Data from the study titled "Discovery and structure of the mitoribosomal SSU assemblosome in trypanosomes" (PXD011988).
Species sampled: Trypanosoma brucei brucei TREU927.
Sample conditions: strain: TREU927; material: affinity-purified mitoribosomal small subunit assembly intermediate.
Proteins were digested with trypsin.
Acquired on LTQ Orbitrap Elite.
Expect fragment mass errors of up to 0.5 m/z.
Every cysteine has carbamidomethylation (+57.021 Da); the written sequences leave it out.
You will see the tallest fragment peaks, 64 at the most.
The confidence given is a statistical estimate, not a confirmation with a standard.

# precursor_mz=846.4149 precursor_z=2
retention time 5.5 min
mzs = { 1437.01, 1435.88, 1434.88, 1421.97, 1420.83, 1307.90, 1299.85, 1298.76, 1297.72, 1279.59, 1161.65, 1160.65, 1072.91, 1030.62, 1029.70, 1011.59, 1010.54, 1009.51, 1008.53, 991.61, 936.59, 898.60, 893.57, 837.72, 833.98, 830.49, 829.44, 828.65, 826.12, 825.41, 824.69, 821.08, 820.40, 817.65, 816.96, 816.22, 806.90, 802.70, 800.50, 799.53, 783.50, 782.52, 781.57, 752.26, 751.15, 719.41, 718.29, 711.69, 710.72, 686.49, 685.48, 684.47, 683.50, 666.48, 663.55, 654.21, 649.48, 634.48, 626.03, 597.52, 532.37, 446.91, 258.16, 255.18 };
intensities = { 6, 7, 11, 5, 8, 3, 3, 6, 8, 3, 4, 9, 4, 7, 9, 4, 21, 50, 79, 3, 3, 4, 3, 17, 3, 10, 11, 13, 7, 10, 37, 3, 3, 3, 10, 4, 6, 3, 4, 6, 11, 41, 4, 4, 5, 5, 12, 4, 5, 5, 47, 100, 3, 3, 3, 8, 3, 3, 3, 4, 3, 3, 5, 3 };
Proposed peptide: TRHHMMVDGQINPR
Reliability: firm
Alternative assignments: n/a
Elemental formula: C69H114N26O20S2 | Matched intensity: 68% | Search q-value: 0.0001 | Species: Trypanosoma brucei
Peak identities:
y2-NH3 255.18
b2 258.16
b4 532.37
y11++ 649.48
b5 663.55
y6-H2O 666.48
y6 684.47
y6 isotope 685.48
y12++ 718.29
y7-H2O 781.57
y7-NH3 782.52
y7-NH3 isotope 783.50
y7 799.53
y7 isotope 800.50
precursor-H2O++ 837.72
b7 893.57
y8 898.60
b8-NH3 991.61
b8 1008.53
b8 isotope 1009.51
y9 1029.70
y9 isotope 1030.62
y10 1160.65
y10 isotope 1161.65
y11 1297.72
y11 isotope 1298.76
b12 1420.83
b12 isotope 1421.97
y12 1434.88
y12 isotope 1435.88